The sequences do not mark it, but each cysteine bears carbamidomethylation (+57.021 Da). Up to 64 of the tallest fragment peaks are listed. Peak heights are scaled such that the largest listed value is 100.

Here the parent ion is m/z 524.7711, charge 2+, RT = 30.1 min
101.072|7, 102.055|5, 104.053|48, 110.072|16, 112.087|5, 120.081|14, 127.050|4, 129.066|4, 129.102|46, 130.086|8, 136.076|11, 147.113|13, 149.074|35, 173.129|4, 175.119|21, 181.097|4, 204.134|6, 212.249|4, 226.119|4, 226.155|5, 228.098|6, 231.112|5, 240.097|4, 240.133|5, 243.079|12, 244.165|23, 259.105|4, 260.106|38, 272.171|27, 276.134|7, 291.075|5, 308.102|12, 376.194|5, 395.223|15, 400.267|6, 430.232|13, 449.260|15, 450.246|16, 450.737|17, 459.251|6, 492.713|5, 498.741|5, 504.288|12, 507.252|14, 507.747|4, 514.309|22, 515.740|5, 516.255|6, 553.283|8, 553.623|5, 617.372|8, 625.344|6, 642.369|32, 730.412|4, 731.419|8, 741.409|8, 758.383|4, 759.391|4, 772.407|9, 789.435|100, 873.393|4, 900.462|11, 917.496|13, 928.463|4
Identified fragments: 175.119 = y1, 272.171 = y2, 400.267 = y3, 514.309 = y4, 642.369 = y5, 789.435 = y6, 395.223 = y6++, 917.496 = y7, 459.251 = y7++, 260.106 = b2, 625.344 = y5-NH3, 772.407 = y6-NH3, 900.462 = y7-NH3, 450.737 = y7-NH3++, 243.079 = b2-NH3, 516.255 = precursor-NH3++, 226.155 = int. KP, 276.134 = int. QF, 101.072 = Imm-Q, 104.053 = Imm-M, 112.087 = Imm-R-NH3, 120.081 = Imm-F
Interpretation: MQFQNKPR
Estimated probability: 0.99
Chemical formula: C45H73N15O12S | Protein match: Unconventional myosin-VIIb (Myo7b, Q99MZ6) | Position in protein: 714-721 | Protein's organism: Mus musculus | Measured neutral mass: 1047.528 Da

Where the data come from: The analysed material came from Mus musculus. Experimental condition: genotype: wild type; material: kidney; extract: integral membrane fraction (carbonate-extracted); time: adult. Enzyme used for proteolysis: trypsin.